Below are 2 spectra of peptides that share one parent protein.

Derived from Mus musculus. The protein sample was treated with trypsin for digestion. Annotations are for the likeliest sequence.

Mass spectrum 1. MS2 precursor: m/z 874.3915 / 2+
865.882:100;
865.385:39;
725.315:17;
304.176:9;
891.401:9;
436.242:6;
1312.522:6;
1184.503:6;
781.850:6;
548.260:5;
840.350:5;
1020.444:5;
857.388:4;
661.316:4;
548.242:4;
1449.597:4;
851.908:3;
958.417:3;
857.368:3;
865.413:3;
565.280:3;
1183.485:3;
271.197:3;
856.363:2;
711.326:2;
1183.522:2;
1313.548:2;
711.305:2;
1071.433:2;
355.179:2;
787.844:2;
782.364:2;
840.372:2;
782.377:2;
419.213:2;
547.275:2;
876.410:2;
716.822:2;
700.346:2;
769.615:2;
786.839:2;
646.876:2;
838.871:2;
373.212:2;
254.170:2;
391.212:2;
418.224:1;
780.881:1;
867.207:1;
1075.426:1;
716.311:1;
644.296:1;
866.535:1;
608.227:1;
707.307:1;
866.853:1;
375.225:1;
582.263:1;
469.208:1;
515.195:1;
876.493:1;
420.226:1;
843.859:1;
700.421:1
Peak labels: 865.882 is parent-NH3++, 865.385 is parent-H2O++, 725.315 is y11++, 891.401 is y7, 781.850 is y12++, 840.350 is b6-NH3, 1020.444 is y8, 857.388 is b6, 661.316 is y5, 548.242 is y4, 1449.597 is y11, 958.417 is b7, 565.280 is b4, 1183.522 is y9, 711.305 is b5-NH3, 418.224 is b3-H2O, 716.311 is y11-H2O++, 644.296 is y5-NH3
Possible peptides:
1) [Carbamidomethyl]-QLHEYETELEDER (0.85)

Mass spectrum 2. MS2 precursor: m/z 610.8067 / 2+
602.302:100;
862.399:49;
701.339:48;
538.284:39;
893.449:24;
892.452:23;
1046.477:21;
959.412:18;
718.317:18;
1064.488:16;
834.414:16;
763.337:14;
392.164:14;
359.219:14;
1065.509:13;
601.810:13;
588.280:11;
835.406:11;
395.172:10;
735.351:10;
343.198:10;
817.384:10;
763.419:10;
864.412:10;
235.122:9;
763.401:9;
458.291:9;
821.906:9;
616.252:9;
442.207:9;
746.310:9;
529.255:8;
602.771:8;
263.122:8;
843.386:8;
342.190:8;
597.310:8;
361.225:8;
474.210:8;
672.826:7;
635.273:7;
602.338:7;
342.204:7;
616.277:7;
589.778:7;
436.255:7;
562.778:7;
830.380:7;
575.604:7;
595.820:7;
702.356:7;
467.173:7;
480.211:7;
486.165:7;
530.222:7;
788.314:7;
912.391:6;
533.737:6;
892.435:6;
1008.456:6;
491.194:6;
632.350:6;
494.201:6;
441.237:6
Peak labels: 602.302 is parent-NH3++, 862.399 is b8, 893.449 is y8 M+1, 892.452 is y8, 1046.477 is b10, 1064.488 is y10, 763.337 is b7, 601.810 is parent-H2O++, 763.401 is y7, 746.310 is b7-NH3, 616.277 is b6, 441.237 is y4-NH3
Possible peptides:
1) RGN[Deamidated]EASFVPSR (0.98)

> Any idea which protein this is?
Myosin-11 (Myh11, O08638).